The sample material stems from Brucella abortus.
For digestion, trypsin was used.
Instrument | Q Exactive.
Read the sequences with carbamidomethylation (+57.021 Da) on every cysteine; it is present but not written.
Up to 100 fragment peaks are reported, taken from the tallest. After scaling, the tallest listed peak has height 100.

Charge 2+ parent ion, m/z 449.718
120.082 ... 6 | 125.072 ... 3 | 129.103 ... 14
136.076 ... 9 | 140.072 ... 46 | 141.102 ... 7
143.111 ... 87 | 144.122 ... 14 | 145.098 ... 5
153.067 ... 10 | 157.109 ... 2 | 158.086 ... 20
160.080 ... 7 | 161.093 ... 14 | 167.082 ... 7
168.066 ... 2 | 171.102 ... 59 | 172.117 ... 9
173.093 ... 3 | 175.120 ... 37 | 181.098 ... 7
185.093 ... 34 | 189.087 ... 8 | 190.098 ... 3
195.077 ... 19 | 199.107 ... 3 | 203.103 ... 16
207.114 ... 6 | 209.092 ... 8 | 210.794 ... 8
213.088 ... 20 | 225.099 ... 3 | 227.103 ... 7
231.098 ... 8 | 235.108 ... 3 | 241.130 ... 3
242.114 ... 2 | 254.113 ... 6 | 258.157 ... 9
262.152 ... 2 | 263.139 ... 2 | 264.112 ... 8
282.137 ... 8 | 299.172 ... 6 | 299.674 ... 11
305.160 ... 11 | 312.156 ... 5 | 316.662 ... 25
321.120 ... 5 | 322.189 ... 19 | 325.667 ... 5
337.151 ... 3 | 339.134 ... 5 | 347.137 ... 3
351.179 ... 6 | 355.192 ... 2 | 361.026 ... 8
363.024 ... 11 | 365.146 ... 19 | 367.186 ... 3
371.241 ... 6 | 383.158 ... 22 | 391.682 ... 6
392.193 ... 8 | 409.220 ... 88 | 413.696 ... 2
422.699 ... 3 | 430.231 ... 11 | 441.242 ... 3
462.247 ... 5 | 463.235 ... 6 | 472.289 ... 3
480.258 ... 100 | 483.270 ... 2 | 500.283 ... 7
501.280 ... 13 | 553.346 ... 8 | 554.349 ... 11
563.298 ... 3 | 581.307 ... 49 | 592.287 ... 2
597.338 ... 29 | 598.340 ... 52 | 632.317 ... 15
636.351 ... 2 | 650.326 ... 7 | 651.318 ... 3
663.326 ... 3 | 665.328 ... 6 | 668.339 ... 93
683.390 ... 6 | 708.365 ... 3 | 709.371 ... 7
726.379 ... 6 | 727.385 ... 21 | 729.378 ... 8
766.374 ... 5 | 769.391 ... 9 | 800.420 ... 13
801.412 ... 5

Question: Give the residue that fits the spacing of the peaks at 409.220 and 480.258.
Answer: The difference is 71.038, which corresponds to alanine (A), residue mass 71.037.

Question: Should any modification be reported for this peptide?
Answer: No, nothing to report.

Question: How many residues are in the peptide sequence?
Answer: The peptide is 8 residues long.

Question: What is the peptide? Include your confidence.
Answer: ETSTASFR
Conf.: 99%
Other possibilities: n/a

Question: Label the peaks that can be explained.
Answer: 175.120 (y_1) | 322.189 (y_2) | 409.220 (y_3) | 480.258 (y_4) | 581.307 (y_5) | 668.339 (y_6) | 769.391 (y_7) | 231.098 (b_2) | 157.109 (y_1-H2O) | 305.160 (y_2-NH3) | 392.193 (y_3-NH3) | 462.247 (y_4-H2O) | 463.235 (y_4-NH3) | 563.298 (y_5-H2O) | 650.326 (y_6-H2O) | 651.318 (y_6-NH3) | 325.667 (y_6-H2O 2+) | 213.088 (b_2-H2O) | 203.103 (a_2) | 120.082 (F immonium)

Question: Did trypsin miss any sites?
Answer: No missed sites.

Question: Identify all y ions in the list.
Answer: y1, y2, y3, y4, y5, y6 and y7.

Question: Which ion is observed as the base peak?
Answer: The peak at m/z 480.258 is the ion y_4, which here means the last 4 residues (ASFR), charge 1+.